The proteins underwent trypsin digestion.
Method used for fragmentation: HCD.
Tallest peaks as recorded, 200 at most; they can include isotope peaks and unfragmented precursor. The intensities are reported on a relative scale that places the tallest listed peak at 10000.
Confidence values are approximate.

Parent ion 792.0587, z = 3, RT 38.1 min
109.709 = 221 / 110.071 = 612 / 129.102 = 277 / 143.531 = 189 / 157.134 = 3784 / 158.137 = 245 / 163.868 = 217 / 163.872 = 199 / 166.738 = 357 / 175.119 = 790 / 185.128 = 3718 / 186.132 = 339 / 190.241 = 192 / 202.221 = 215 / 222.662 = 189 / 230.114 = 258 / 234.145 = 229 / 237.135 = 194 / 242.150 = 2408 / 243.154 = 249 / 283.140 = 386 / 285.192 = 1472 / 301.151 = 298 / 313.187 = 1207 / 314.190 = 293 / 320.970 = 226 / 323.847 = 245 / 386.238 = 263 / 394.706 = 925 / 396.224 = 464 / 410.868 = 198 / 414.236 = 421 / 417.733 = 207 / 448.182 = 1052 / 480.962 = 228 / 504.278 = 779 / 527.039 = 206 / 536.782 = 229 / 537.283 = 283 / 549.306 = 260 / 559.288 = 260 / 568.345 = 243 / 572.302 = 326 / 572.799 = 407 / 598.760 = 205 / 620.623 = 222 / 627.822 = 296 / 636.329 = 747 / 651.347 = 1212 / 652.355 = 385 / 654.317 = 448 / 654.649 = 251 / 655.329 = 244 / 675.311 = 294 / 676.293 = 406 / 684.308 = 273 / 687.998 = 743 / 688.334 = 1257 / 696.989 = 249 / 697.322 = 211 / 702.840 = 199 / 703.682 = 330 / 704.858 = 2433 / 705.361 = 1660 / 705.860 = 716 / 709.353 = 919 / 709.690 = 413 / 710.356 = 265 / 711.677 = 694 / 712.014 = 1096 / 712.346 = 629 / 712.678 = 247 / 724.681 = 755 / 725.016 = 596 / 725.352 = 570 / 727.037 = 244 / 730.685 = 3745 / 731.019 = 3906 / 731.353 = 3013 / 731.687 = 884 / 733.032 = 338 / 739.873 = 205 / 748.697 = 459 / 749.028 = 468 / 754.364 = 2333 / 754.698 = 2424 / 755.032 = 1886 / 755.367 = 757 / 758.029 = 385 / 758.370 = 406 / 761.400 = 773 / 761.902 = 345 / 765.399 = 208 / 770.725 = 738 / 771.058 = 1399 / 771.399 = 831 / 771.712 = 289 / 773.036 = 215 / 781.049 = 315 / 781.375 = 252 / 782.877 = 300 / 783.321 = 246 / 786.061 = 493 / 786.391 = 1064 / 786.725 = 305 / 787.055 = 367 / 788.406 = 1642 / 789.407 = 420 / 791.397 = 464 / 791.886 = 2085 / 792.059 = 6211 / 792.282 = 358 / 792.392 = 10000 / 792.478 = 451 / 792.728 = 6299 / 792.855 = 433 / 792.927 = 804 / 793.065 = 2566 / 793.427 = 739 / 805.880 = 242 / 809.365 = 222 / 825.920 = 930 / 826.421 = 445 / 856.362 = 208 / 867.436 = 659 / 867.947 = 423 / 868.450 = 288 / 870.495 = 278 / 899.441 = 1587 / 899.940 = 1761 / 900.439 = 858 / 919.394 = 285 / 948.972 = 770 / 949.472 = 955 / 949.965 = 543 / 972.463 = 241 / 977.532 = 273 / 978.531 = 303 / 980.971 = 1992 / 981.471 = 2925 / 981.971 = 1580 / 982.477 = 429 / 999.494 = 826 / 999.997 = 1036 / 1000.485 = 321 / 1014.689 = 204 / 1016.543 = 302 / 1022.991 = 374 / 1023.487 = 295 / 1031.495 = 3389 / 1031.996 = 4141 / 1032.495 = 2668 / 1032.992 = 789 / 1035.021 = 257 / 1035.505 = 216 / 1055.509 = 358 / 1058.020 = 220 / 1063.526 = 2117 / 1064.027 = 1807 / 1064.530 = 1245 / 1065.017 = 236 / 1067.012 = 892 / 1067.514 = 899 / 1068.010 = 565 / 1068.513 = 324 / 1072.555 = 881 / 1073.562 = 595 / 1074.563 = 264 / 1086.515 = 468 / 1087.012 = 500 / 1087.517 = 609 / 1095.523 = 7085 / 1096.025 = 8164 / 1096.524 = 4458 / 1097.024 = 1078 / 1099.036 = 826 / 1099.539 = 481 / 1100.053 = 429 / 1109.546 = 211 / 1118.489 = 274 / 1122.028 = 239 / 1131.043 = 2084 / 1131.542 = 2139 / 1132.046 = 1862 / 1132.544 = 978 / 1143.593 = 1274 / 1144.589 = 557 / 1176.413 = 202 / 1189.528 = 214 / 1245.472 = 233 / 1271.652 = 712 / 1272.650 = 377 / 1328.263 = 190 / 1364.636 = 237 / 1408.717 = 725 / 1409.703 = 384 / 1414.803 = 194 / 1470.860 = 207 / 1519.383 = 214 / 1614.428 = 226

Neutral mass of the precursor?
2373.154 Da, obtained as 3 × (m/z − 1.00728).

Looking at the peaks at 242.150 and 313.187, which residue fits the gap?
The peaks are 71.037 apart, matching alanine (A) with residue mass 71.037.

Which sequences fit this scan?
LAGATYM(+15.99)EIHQAGGGIHFTVER (0.99)

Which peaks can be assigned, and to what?
175.119 is y1, 504.278 is y4, 651.347 is y5, 788.406 is y6, 394.706 is y6^2, 1072.555 is y10, 536.782 is y10^2, 1143.593 is y11, 572.302 is y11^2, 1271.652 is y12, 636.329 is y12^2, 1408.717 is y13, 704.858 is y13^2, 761.400 is y14^2, 825.920 is y15^2, 899.441 is y16^2, 980.971 is y17^2, 1031.495 is y18^2, 1067.012 is y19^2, 711.677 is y19^3, 1095.523 is y20^2, 730.685 is y20^3, 1131.043 is y21^2, 754.364 is y21^3, 185.128 is b2, 242.150 is b3, 313.187 is b4, 414.236 is b5, 867.436 is y16-CH4SO^2, 948.972 is y17-CH4SO^2, 972.463 is y17-NH3^2, 999.494 is y18-CH4SO^2, 1022.991 is y18-NH3^2, 1035.021 is y19-CH4SO^2, 1063.526 is y20-CH4SO^2, 1086.515 is y20-H2O^2, 1122.028 is y21-H2O^2, 396.224 is b5-H2O, 559.288 is b6-H2O, 157.134 is a2, 285.192 is a4, 386.238 is a5, 770.725 is parent-CH4SO^3, 786.061 is parent-H2O^3, 786.391 is parent-NH3^3, 792.059 is parent^3, 230.114 is GAT internal, 301.151 is AGAT internal, 110.071 is imm(H), 158.137 is a2 isotope, 186.132 is b2 isotope, 243.154 is b3 isotope, 314.190 is b4 isotope, 537.283 is y10^2 isotope, 572.799 is y11^2 isotope, 652.355 is y5 isotope, 705.361 is y13^2 isotope, 705.860 is y13^2 2nd isotope, 712.014 is y19^3 isotope, 712.346 is y19^3 2nd isotope, 712.678 is y19^3 3rd isotope, 731.019 is y20^3 isotope, 731.353 is y20^3 2nd isotope, 731.687 is y20^3 3rd isotope, 754.698 is y21^3 isotope, 755.032 is y21^3 2nd isotope, 755.367 is y21^3 3rd isotope, 761.902 is y14^2 isotope, 771.058 is parent-CH4SO^3 isotope, 771.399 is parent-CH4SO^3 2nd isotope, 786.725 is parent-NH3^3 isotope, 787.055 is parent-NH3^3 2nd isotope, 789.407 is y6 isotope, 792.392 is parent^3 isotope, 792.728 is parent^3 2nd isotope, 793.065 is parent^3 3rd isotope, 826.421 is y15^2 isotope, 899.940 is y16^2 isotope, 900.439 is y16^2 2nd isotope, 949.472 is y17-CH4SO^2 isotope, 981.471 is y17^2 isotope, 981.971 is y17^2 2nd isotope, 982.477 is y17^2 3rd isotope, 999.997 is y18-CH4SO^2 isotope, 1023.487 is y18-NH3^2 isotope, 1031.996 is y18^2 isotope, 1032.495 is y18^2 2nd isotope, 1032.992 is y18^2 3rd isotope, 1064.027 is y20-CH4SO^2 isotope, 1064.530 is y20-CH4SO^2 2nd isotope, 1067.514 is y19^2 isotope, 1068.010 is y19^2 2nd isotope, 1068.513 is y19^2 3rd isotope, 1073.562 is y10 isotope, 1074.563 is y10 2nd isotope, 1087.012 is y20-H2O^2 isotope, 1087.517 is y20-H2O^2 2nd isotope, 1096.025 is y20^2 isotope, 1096.524 is y20^2 2nd isotope, 1097.024 is y20^2 3rd isotope, 1131.542 is y21^2 isotope, 1132.046 is y21^2 2nd isotope, 1132.544 is y21^2 3rd isotope, 1144.589 is y11 isotope, 1272.650 is y12 isotope